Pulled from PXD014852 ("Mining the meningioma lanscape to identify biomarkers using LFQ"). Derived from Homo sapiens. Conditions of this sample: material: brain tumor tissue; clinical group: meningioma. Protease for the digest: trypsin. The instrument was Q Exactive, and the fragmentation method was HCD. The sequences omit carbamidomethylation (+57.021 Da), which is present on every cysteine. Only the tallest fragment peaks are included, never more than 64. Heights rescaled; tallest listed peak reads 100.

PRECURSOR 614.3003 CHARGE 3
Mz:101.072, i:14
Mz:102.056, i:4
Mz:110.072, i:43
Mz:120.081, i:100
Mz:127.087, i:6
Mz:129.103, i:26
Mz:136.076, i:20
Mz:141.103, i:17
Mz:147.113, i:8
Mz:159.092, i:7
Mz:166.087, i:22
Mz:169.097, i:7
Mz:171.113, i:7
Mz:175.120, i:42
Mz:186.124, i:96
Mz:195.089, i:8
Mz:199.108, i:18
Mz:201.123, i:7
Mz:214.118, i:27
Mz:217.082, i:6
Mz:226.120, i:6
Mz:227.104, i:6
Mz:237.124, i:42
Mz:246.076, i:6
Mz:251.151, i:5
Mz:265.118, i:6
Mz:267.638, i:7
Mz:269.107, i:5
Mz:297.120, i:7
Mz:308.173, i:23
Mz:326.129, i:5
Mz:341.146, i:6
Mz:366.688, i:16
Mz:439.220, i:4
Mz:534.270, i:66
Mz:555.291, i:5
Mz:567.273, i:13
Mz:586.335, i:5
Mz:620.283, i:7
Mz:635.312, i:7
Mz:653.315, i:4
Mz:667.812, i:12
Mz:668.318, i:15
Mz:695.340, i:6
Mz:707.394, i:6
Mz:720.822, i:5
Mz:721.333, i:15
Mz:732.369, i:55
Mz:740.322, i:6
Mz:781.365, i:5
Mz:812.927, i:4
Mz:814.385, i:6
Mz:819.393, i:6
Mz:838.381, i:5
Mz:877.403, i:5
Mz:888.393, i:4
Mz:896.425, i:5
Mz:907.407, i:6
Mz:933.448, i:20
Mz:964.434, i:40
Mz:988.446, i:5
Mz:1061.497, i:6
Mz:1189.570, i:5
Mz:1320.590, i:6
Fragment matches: y1 +R (175.12) | y4 +PFD (534.27) | y4²⁺ (267.64) | y5 +T (635.31) | y6 +P (732.37) | y6²⁺ (366.69) | y7 +S (819.39) | y9 +GG (933.45) | y10 +Q (1061.50) | y11 +Q (1189.57) | y12 +M (1320.59) | y15²⁺ +LGH (814.39) | b2 +NV (214.12) | y13-NH3²⁺ (720.82) | a2 (186.12) | LG internal (171.11) | GH internal (195.09) | PT internal (199.11) | HM internal (269.11) | LGH internal (308.17) | GHM internal (326.13) | immonium Q (101.07) | immonium H (110.07) | immonium F (120.08)
Possible peptides:
  NVLGHMQQGGSPTPFDR (prob. 0.99)
PTMs: none
Theoretical neutral mass: 1839.8686 Da
Error: +5.7 ppm
Intensity explained: 60%
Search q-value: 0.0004
Protein match: ATP-dependent 6-phosphofructokinase, muscle type (PFKM, P08237)
Position in protein: 657-673
Order taken from the database: N1-V2, L3-H5, P14-D16